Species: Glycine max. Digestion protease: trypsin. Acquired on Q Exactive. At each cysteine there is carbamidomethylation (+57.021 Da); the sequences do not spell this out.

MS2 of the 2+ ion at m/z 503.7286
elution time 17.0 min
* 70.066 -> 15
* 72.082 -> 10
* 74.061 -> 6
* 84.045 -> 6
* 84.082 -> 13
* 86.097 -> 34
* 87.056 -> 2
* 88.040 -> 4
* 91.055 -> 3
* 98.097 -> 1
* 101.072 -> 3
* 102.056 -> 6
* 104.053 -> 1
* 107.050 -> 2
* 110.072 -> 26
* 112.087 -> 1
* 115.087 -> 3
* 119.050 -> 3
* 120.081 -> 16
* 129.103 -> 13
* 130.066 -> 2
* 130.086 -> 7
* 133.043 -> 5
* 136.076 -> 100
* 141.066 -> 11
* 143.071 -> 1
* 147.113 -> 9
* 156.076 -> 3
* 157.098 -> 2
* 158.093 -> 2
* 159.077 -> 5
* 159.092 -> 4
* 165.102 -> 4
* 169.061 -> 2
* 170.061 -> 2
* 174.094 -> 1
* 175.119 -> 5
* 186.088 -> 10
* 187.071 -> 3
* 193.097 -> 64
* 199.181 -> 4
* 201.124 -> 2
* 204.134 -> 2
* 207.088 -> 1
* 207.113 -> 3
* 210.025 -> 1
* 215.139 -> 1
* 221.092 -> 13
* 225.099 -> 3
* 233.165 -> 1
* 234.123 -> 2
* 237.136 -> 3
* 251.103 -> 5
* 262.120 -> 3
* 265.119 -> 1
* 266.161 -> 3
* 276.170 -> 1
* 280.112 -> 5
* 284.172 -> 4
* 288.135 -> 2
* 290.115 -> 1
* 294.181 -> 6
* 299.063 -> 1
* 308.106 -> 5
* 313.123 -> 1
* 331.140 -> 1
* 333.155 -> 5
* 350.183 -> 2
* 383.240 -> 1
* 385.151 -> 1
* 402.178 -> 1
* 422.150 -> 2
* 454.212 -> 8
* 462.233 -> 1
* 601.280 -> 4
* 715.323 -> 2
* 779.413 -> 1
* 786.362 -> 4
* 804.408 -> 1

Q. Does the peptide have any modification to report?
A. None to report.

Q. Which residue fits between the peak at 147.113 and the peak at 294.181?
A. Peak-to-peak difference 147.068; matches phenylalanine (F), residue mass 147.068.

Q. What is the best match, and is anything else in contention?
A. GYANFCFK (prob. 0.99)

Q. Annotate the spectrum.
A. 84.082 = imm. K-17 | 87.056 = imm. N | 120.081 = imm. F | 129.103 = y1-18 | 130.086 = y1-17 | 133.043 = imm. C(cam) | 136.076 = imm. Y | 147.113 = y1 | 158.093 = AN-28 internal | 186.088 = AN internal | 193.097 = a2 | 221.092 = b2 | 234.123 = NF-28 internal | 262.120 = NF internal | 276.170 = y2-18 | 280.112 = FC-28 internal | 294.181 = y2 | 308.106 = FC internal | 333.155 = ANF internal | 422.150 = NFC internal | 454.212 = y3 | 601.280 = y4 | 715.323 = y5 | 786.362 = y6

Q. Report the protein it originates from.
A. Beta-glucosidase (GLYMA_08G150400, A0A368UJ31), residues 166 to 173.